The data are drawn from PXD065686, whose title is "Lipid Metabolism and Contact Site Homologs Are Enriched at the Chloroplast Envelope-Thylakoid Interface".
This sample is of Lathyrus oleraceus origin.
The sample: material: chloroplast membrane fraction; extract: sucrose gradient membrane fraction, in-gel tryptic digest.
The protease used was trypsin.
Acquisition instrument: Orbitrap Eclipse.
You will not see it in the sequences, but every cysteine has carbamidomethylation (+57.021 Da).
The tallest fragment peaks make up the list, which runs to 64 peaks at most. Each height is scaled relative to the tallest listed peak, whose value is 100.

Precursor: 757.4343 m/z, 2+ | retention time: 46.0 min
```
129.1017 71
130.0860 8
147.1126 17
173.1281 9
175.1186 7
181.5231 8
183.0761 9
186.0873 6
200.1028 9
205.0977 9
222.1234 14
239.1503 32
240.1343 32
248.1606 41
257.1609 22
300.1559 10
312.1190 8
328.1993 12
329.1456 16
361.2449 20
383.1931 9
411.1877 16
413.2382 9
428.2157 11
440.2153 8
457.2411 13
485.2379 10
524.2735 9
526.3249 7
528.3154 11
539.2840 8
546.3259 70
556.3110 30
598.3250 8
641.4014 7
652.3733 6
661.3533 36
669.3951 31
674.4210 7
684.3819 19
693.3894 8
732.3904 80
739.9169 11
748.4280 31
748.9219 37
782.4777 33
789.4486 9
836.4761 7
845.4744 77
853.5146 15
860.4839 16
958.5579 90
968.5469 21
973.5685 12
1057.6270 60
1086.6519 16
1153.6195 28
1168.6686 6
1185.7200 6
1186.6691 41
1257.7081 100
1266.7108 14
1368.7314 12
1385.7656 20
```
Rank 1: KQAEVLLADGQLTK (prob. 0.99)
Mods: none | Calculated monoisotopic mass: 1512.8512 Da | Error: +1.9 ppm | Cleavages seen: 12 of 13 | Stretches of unproven order: G10-Q11
Ions assigned: y1 147.1126, y2 248.1606, y3 361.2449, y5 546.3259, y6 661.3533, y7 732.3904, y8 845.4744, y9 958.5579, y10 1057.6270, y11 1186.6691, y12 1257.7081, y13 1385.7656, y13^2+ 693.3894, b2 257.1609, b3 328.1993, b4 457.2411, b5 556.3110, b6 669.3951, b7 782.4777, b8 853.5146, b9 968.5469, b11 1153.6195, b12 1266.7108, b13^2+ 684.3819, y1-18 129.1017, y1-17 130.0860, y5-18 528.3154, y11-18 1168.6686, y13-17 1368.7314, b2-18 239.1503, b2-17 240.1343, b4-17 440.2153, b5-17 539.2840, b6-17 652.3733, a6 641.4014, precursor-18^2+ 748.4280, precursor-17^2+ 748.9219, int. GQ 186.0873, int. QA 200.1028, int. AEV 300.1559, int. QAE 329.1456, int. AEVL 413.2382, int. QAEV 428.2157